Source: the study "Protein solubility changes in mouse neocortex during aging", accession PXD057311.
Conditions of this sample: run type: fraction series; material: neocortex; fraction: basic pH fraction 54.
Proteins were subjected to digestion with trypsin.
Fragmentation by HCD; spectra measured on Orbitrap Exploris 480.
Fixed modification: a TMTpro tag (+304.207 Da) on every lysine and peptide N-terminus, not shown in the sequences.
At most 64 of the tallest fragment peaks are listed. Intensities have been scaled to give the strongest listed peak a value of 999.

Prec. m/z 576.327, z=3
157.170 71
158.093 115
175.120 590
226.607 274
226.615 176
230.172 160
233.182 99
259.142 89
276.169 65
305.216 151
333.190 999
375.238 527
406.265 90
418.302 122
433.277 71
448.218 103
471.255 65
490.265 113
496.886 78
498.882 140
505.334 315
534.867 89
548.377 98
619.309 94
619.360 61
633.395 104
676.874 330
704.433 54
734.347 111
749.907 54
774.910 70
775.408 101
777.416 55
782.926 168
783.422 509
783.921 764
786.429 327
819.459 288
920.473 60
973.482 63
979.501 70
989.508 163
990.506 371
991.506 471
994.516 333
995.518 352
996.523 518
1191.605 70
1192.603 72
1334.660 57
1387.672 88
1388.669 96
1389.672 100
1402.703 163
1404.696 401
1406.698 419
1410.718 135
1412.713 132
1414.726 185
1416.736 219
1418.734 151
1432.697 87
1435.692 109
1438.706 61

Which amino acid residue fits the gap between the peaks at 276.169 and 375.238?
The interval measures 99.069 and matches valine (V), residue mass 99.068.

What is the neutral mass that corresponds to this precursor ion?
Multiplying (m/z − 1.00728) by 3 gives a neutral mass of 1725.959 Da.

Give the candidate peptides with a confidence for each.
{"QNKEEDVTR": "99%"}

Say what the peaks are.
158.093 y(1)-NH3; 175.120 y(1); 259.142 y(2)-NH3; 276.169 y(2); 305.216 tag ion; 375.238 y(3); 433.277 b(1); 490.265 y(4); 619.309 y(5); 619.360 b(5)²⁺; 676.874 b(6)²⁺